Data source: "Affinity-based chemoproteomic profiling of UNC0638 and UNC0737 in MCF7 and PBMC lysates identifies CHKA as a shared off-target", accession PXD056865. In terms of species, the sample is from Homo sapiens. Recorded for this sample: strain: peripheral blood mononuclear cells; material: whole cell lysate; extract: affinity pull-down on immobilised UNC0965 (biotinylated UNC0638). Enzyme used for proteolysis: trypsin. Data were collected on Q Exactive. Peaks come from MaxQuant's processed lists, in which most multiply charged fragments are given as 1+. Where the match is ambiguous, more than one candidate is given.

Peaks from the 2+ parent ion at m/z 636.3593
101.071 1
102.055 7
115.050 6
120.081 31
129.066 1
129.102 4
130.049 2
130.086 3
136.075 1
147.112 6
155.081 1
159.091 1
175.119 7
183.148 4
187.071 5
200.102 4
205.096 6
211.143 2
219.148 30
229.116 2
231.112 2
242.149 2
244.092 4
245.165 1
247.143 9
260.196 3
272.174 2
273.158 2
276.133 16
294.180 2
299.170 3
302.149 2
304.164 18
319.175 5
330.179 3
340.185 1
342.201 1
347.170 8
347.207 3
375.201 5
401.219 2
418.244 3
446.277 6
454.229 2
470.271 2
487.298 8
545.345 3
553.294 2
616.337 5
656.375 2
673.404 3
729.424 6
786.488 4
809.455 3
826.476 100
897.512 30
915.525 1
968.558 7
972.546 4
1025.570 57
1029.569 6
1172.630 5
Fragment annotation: y(1) +R (175.119) | y(4) +NVV (487.298) | y(5) +E (616.337) | y(6) +L (729.424) | y(7) +P (826.476) | y(8) +A (897.512) | y(9) +A (968.558) | y(10) +G (1025.570) | y(11) +F (1172.630) | b(2) +VF (247.143) | b(3) +G (304.164) | b(4) +A (375.201) | b(7) +APL (656.375) | y(4)-NH3 (470.271) | y(7)-NH3 (809.455) | a(2) (219.148) | a(4) (347.207) | int GA-CO (101.071) | int GA (129.066) | int PL-CO (183.148) | int GAA (200.102) | int FG (205.096) | int PL (211.143) | int EN (244.092) | int FGA (276.133) | int PLE (340.185) | int FGAA (347.170) | int PLEN (454.229) | int PLENV (553.294) | immonium E (102.055) | immonium F (120.081)
Proposed sequence: VFGAAPLENVVR
Reliability: 0.99
Runners-up: none close
Elemental formula: C58H94N16O16 | Intensity explained: 81% | Cleavages seen: 9 of 11 | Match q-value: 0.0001 | Precursor neutral mass: 1270.704 Da